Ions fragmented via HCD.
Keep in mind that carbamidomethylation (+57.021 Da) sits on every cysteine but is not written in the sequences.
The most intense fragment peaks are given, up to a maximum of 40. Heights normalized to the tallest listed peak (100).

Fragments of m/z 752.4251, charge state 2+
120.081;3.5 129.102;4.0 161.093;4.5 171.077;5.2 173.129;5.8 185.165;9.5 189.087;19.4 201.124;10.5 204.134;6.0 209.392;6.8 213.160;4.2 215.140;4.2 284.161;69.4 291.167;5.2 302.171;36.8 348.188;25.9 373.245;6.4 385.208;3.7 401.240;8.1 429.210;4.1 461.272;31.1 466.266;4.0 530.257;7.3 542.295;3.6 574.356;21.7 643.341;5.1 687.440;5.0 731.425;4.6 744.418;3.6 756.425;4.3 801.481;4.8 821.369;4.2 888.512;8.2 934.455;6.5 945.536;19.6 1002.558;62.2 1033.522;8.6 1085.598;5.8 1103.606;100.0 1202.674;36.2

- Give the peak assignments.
  y2+	204.134
y3+	291.167
y4+	348.188
y5+	461.272
y6+	574.356
y7+	687.440
y8+	801.481
y9+	888.512
y10+	945.536
y11+	1002.558
y12+	1103.606
y13+	1202.674
b2+	189.087
b3+	302.171
b4+	401.240
y1-H2O+	129.102
y12-H2O+	1085.598
b2-H2O+	171.077
b3-H2O+	284.161
a2+	161.093
a4+	373.245
internal SI-CO	173.129
internal IV-CO	185.165
internal SI	201.124
internal IV	213.160

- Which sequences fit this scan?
  1) TSIVTGGSNIILGSGK [0.99]

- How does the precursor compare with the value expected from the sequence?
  +3.5 ppm, based on a calculated m/z of 752.4225.

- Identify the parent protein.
  Keratin, type II cytoskeletal 78 (KRT78, Q8N1N4), residues 469 to 484.

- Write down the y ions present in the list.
  y2, y3, y4, y5, y6, y7, y8, y9, y10, y11, y12 and y13.